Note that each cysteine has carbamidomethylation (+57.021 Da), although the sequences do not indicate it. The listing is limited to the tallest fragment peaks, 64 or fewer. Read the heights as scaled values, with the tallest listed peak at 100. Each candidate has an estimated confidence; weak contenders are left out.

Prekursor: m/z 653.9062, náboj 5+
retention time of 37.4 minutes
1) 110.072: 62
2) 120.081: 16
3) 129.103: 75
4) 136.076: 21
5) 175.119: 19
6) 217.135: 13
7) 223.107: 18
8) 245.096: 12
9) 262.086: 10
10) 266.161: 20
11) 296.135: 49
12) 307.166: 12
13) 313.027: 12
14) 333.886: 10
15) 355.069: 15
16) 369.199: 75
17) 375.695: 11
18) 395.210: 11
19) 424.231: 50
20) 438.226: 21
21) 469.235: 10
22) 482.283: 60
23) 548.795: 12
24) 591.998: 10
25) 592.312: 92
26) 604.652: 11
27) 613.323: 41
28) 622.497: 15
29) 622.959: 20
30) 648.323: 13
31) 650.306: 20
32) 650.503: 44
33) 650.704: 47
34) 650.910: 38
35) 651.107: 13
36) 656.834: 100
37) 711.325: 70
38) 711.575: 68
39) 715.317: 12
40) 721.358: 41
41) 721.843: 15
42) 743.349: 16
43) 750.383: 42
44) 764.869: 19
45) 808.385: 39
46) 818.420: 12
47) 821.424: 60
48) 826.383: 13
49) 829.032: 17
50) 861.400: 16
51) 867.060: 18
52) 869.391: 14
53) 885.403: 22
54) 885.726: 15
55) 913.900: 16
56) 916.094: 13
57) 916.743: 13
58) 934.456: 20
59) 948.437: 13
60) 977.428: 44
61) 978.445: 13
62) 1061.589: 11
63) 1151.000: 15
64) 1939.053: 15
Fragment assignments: y1 175.119, y3 369.199, y4 482.283, y5 613.323, y5²⁺ 307.166, y6 750.383, y6²⁺ 375.695, y7 821.424, y9²⁺ 548.795, y10²⁺ 592.312, y10³⁺ 395.210, y11²⁺ 656.834, y11³⁺ 438.226, y12²⁺ 721.358, y13²⁺ 764.869, y14²⁺ 808.385, b14²⁺ 869.391, b16²⁺ 977.428, y11-NH3²⁺ 648.323, prec-H2O⁵⁺ 650.306, prec-NH3⁵⁺ 650.503, int CT 262.086, H immonium 110.072, F immonium 120.081, Y immonium 136.076, prec-NH3⁵⁺ 13C 650.704, prec-NH3⁵⁺ 13C2 650.910, prec-NH3⁵⁺ 13C3 651.107
Peptide call: (+42.01)-HKPFLCTECGKSYSSEESFKAHMLGHR, strong
Modified residues: acetylation on the N-terminus | Monoisotopic mass: 3264.4903 Da | Mass error: +1.3 ppm | From protein: Zinc finger protein 408 (ZNF408, Q9H9D4) | Residues: 378-404 | Neutral mass: 3264.495 Da | Order taken from the database: H1-Y13, F19-K20, G25-H26

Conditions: Source species: Homo sapiens. Acquired with HCD fragmentation.